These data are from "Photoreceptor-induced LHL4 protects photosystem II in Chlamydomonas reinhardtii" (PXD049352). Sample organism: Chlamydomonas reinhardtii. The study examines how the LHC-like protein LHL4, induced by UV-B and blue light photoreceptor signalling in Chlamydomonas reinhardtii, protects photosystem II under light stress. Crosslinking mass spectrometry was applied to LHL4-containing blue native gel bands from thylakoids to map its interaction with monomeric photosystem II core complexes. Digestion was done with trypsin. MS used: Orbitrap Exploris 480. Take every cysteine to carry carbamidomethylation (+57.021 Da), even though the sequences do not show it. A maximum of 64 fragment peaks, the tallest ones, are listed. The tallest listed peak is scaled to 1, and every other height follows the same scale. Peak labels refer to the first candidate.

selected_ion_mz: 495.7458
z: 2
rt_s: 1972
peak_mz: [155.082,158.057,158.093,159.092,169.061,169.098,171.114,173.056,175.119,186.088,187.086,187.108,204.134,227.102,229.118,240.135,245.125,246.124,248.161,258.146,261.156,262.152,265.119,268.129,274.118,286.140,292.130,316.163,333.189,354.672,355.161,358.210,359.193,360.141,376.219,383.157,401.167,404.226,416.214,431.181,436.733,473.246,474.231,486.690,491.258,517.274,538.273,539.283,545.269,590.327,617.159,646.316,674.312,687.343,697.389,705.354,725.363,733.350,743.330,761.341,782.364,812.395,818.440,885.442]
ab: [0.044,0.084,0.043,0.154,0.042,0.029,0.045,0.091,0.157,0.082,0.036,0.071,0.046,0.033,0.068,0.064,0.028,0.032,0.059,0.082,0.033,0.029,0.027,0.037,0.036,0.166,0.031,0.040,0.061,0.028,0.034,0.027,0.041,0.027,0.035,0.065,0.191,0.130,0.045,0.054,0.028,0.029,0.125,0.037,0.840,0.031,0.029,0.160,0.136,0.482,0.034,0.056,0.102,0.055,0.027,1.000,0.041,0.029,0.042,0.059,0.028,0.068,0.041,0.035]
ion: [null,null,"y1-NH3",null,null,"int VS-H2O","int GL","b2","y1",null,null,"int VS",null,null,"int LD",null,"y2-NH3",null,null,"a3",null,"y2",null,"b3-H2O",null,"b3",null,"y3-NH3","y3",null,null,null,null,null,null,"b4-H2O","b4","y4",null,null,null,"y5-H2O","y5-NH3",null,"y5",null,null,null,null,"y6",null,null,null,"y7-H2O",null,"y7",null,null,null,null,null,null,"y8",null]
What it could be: {"DGLDVSAASR": 0.99}
Elemental formula: C39H67N13O17
Theoretical neutral mass: 989.4778 Da
Error: -0.7 ppm
Intensity explained: 66%
Precursor neutral mass: 989.477 Da
Residues whose order the peaks leave open: D1-G2
Probable co-eluting peptide: SRTEAESWYQTK (3+, m/z 495.90): y2 248.161, y3 376.219, y4 539.283, b5 545.269, b6 674.312, y5 725.363, b7 761.341, y6 812.395